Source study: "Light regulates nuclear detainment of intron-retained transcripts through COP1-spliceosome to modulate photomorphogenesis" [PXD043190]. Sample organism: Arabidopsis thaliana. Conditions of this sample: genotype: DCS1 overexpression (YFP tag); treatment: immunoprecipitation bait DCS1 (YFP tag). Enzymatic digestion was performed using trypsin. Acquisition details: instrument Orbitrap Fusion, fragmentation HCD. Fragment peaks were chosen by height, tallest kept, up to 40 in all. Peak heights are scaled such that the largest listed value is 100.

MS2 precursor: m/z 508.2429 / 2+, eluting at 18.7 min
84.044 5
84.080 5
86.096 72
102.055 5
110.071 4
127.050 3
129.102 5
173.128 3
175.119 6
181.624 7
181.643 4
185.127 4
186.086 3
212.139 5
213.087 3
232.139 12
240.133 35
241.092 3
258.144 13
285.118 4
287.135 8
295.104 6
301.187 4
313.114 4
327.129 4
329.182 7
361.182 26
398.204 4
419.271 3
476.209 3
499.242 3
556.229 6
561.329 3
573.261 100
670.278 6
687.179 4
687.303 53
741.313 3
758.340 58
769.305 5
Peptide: GSIANPDEGR
Certainty: 0.99
Could also be: none
PTMs: none
Molecular formula: C40H66N14O17
Monoisotopic mass: 1014.4730 Da
Measured neutral mass: 1014.471 Da
Order taken from the database: G1-I3
Peak annotations:
175.119: y1
232.139: y2
361.182: y3
476.209: y4
573.261: y5
287.135: y5^2+
687.303: y6
758.340: y7
258.144: b3
329.182: b4
556.229: y5-NH3
670.278: y6-NH3
741.313: y7-NH3
127.050: b2-H2O
240.133: b3-H2O
301.187: a4
499.242: precursor-H2O^2+
185.127: int. IA
186.086: int. AN
213.087: int. PD
327.129: int. NPD
84.044: imm(E-H2O)
86.096: imm(L/I)
102.055: imm(E)